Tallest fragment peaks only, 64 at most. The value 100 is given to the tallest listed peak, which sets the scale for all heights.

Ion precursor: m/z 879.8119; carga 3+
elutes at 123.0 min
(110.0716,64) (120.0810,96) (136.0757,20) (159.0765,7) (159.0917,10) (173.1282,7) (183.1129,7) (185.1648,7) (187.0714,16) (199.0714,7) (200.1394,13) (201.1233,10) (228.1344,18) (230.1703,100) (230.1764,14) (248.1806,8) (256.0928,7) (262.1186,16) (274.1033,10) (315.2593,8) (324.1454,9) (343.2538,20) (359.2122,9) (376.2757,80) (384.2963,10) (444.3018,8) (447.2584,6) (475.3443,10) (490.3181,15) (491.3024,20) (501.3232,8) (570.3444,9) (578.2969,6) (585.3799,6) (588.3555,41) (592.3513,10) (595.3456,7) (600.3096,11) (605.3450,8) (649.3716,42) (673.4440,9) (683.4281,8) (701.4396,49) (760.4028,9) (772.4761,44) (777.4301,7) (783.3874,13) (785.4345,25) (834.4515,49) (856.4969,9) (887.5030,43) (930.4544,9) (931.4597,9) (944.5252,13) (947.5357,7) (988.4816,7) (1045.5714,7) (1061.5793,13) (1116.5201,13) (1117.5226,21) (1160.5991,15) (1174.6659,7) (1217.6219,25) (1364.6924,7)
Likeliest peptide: [TMT6plex]-ITGSIADGTDGFVINLGQGTDK[TMT6plex], firm, 99%
Modifications: a TMT 6/10/11-plex tag on the N-terminus and a TMT 6/10/11-plex tag on K22
Molecular formula: C109[13C]8H191N27[15N]2O39
Error: +2.9 ppm
Explained intensity: 71%
Bonds covered: 21 of 21
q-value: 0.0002
Protein: Galectin-2 (LGALS2, P05162)
Position in protein: 20-41
Residues the ladder does not order: none
Matched peaks:
376.2757  y1
491.3024  y2
592.3513  y3
649.3716  y4
777.4301  y5
834.4515  y6
947.5357  y7
1061.5793  y8
1174.6659  y9
343.2538  b1
444.3018  b2
501.3232  b3
588.3555  b4
701.4396  b5
772.4761  b6
887.5030  b7
944.5252  b8
1045.5714  b9
1160.5991  b10
1217.6219  b11
1364.6924  b12
760.4028  y5-NH3
570.3444  b4-H2O
683.4281  b5-H2O
315.2593  a1
673.4440  a5
159.0765  internal-TG
173.1282  internal-SI-CO
183.1129  internal-SI-H2O
187.0714  internal-AD
200.1394  internal-IN-CO
201.1233  internal-SI
228.1344  internal-IN
256.0928  internal-DGT-H2O
274.1033  internal-DGT
120.0810  imm F
230.1703  cleaved tag
Probably co-isolated: [TMT6plex]-EYFGGFGEVESIELPM[Oxidation]DNK[TMT6plex], charge 3, m/z 879.11; its peaks: y2 490.3181, y3 605.3450, b5 783.3874, b6 930.4544, b8 1116.5201

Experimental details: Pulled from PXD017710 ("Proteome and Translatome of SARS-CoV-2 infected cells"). Origin (species): Homo sapiens. Sample details: run type: fraction series; material: cells; fraction: 4. Digestion: trypsin. Run on Q Exactive HF, fragmented with HCD.